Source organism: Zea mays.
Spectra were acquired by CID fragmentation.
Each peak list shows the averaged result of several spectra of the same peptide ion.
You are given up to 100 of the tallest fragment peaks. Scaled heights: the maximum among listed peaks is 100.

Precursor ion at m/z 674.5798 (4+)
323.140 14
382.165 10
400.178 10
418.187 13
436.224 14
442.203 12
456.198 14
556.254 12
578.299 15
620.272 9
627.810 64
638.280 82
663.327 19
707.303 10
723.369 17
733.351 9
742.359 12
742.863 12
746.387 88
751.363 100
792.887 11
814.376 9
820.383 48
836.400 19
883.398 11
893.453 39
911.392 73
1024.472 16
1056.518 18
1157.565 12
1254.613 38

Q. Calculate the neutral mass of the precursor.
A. 2694.290 Da, obtained as 4 × (m/z − 1.00728).

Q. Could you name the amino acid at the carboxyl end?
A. It is lysine (K).

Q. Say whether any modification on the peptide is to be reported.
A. Yes - carbamidomethylation on C8.

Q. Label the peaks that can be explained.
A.
578.30: y4
746.39: y6 +PA
893.45: y7 +F
1056.52: y8 +Y
1157.57: y9 +T
1254.61: y10 +P
627.81: y10(2+)
663.33: y11(2+) +A
742.36: y13(2+) +SA
792.89: y14(2+) +T
836.40: y15(2+) +S
323.14: b3 +NAH
436.22: b4 +L
638.28: b6 +SD
751.36: b7 +I
911.39: b8 +C(cam)
456.20: b8(2+)
1024.47: b9 +I
556.25: b10(2+) +S
820.38: b16(2+)
620.27: b6-18
733.35: b7-18
723.37: a7
883.40: a8
742.86: y13(2+) iso1

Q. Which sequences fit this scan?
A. NAHLSDIC(cam)ISTSAAPTYFPAHFFK, near certain, 99%

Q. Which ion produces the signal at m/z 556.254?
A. At m/z 556.254 the ion is b10(2+), which denotes the first 10 residues (NAHLSDICIS), charge 2+.